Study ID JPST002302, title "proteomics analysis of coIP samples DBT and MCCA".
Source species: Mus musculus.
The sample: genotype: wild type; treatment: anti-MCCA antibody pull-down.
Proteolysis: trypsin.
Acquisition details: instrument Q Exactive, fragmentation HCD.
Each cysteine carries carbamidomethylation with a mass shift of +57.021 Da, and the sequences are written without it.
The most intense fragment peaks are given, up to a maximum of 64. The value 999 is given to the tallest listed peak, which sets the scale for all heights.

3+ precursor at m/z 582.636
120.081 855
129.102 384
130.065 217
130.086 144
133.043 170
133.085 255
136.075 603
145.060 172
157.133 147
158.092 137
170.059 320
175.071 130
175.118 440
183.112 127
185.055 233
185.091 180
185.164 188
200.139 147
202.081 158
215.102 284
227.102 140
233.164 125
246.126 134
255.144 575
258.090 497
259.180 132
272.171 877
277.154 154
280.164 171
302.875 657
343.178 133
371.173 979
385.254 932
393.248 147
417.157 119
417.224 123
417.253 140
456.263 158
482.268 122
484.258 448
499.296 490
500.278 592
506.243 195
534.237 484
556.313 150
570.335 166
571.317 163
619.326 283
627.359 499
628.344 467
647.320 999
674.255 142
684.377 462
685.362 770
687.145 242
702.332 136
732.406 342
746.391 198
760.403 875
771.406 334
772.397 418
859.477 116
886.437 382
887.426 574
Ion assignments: 175.118 -> y1; 272.171 -> y2; 385.254 -> y3; 500.278 -> y4; 571.317 -> y5; 628.344 -> y6; 685.362 -> y7; 343.178 -> y7²⁺; 772.397 -> y8; 887.426 -> y9; 371.173 -> b3; 484.258 -> b4; 647.320 -> b5; 760.403 -> b6; 859.477 -> b7; 158.092 -> y1-NH3; 255.144 -> y2-NH3; 482.268 -> y4-H2O; 456.263 -> a4; 619.326 -> a5; 732.406 -> a6; 145.060 -> internal SG; 202.081 -> internal SGG; 215.102 -> internal VD; 258.090 -> internal PC; 277.154 -> internal IY; 534.237 -> internal PCIY; 746.391 -> internal PCIYLV; 133.043 -> immonium C(cam); 136.075 -> immonium Y
Hits:
#1 LPCIYLVDSGGAN[+0.9840]LPR	0.50
#2 LPCIYLVDSGGANLPR selected as M+1	0.40
Protein match: Methylcrotonoyl-CoA carboxylase beta chain, mitochondrial (Mccc2, Q3ULD5); Protein positions: 165-180; Observed mass: 1744.886 Da